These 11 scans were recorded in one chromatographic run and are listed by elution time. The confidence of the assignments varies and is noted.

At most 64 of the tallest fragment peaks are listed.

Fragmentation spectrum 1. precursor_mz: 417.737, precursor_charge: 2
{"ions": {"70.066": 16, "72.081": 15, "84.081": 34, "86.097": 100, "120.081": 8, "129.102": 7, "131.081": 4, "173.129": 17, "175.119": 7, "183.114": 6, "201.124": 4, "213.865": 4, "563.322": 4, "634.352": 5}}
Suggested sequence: LSASSLTR (70%)
Measured neutral mass: 833.459 Da
Peak annotations:
- Imm-L/I, 86.097
- a2, 173.129
- y1, 175.119
- b2-H2O, 183.114
- b2, 201.124
- y5, 563.322
- y6, 634.352

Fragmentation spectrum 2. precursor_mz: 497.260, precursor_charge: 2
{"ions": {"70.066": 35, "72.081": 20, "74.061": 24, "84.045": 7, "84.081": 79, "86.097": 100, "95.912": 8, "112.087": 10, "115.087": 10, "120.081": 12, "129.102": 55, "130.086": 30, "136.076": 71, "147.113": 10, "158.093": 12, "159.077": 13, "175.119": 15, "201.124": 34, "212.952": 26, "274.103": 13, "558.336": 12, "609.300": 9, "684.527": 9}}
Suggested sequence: unassigned
Measured neutral mass: 992.505 Da

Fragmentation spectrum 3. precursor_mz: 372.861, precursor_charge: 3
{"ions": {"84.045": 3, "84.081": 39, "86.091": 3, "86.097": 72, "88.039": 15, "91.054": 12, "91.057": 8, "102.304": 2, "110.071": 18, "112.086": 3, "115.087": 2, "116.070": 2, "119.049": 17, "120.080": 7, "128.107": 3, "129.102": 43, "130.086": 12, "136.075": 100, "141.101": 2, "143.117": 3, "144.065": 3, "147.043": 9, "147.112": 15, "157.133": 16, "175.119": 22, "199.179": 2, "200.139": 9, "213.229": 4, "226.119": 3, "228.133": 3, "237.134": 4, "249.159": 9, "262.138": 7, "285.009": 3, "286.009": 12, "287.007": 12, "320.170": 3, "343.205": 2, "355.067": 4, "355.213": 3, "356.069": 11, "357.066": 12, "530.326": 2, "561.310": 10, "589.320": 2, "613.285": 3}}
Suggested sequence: unknown
Measured neutral mass: 1115.561 Da

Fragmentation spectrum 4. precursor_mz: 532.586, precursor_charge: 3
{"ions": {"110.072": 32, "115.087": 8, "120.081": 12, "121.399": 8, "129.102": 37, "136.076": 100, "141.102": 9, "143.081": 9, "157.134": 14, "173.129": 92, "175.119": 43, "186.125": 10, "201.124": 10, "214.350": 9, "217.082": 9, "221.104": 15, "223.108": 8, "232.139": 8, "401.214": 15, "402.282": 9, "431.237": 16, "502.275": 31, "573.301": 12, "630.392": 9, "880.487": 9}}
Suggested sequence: unknown
Measured neutral mass: 1594.736 Da

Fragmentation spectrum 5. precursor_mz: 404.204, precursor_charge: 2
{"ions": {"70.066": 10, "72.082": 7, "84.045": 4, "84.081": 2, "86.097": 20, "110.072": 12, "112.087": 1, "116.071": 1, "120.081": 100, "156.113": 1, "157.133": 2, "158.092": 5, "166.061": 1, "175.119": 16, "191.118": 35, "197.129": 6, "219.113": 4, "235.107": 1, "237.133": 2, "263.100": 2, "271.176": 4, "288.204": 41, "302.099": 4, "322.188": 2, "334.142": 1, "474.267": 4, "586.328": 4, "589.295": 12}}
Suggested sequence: AFDADLR (60%)
Measured neutral mass: 806.393 Da
Peak annotations:
- Imm-L/I, 86.097
- Imm-R-NH3, 112.087
- Imm-F, 120.081
- y1-NH3, 158.092
- y1, 175.119
- a2, 191.118
- b2, 219.113
- y2-NH3, 271.176
- y2, 288.204
- internal DAD, 302.099
- b3, 334.142
- y4, 474.267
- y5, 589.295

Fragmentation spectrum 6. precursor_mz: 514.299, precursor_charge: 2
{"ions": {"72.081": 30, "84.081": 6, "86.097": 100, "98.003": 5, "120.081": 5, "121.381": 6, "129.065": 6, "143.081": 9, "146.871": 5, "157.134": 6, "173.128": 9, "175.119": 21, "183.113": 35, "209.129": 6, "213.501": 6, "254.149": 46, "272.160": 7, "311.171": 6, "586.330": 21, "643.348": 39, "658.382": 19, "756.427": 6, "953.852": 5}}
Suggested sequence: LSALGPGGLSR (90%)
Monoisotopic mass: 1026.5822 Da
Bond coverage: 4 of 10
Measured neutral mass: 1026.583 Da
Order not fixed by the main ion series: L1-A3, P6-S10
Peak annotations:
- Imm-L/I, 86.097
- a2, 173.128
- y1, 175.119
- b2-H2O, 183.113
- b3-H2O, 254.149
- b3, 272.160
- y6, 586.330
- y7, 643.348

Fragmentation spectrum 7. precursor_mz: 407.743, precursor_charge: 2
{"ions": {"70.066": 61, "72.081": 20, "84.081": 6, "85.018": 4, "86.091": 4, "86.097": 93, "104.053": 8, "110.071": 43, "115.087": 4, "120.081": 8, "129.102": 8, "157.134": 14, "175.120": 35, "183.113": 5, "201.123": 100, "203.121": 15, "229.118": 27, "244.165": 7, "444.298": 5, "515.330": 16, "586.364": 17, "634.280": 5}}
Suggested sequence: DLAAGVIR (40%); alternatively DLAAGVLR (40%)
These differ only by I and L, which have the same mass.
Measured neutral mass: 813.471 Da
Peak annotations for the leading candidate:
- Imm-V, 72.081
- Imm-L/I, 86.097
- y1, 175.120
- a2, 201.123
- b2, 229.118
- y4, 444.298
- y5, 515.330
- y6, 586.364

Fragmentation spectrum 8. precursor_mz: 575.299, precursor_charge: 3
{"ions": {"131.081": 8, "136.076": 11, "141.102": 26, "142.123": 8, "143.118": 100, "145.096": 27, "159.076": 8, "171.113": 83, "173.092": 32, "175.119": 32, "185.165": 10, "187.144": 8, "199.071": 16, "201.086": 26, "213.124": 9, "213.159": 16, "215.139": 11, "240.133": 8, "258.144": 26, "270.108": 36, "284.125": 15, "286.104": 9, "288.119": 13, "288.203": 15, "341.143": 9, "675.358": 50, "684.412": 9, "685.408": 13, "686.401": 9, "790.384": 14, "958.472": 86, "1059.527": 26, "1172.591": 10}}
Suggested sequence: unidentified
Measured neutral mass: 1722.875 Da

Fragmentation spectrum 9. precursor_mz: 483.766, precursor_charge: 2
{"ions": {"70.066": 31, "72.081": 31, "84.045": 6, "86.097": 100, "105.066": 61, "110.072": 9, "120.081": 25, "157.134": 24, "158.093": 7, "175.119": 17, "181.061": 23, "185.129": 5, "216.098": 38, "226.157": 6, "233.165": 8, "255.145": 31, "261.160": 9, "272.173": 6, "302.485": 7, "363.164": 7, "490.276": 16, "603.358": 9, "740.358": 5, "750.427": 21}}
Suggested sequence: unknown
Measured neutral mass: 965.517 Da

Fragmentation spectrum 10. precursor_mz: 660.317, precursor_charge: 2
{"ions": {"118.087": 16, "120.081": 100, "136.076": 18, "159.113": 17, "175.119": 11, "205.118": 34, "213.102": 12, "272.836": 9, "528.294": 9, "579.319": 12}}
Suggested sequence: FSLPHAADEFSV (50%)
Measured neutral mass: 1318.619 Da
Peak annotations:
- y1, 118.087
- Imm-F, 120.081
- y2, 205.118

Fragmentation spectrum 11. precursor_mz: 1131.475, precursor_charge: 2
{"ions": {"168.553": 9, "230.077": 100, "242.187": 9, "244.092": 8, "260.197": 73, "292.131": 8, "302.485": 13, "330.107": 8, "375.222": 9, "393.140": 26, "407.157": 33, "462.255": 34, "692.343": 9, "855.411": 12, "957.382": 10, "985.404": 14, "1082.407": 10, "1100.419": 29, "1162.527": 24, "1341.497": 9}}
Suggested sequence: none found
Measured neutral mass: 2260.935 Da

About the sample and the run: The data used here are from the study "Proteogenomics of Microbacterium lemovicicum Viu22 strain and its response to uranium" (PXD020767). The sample originates from Microbacterium sp. LEw-1055. The sample: strain: Viu22. Enzyme used for proteolysis: trypsin. What were the spectra measured on? Q Exactive HF.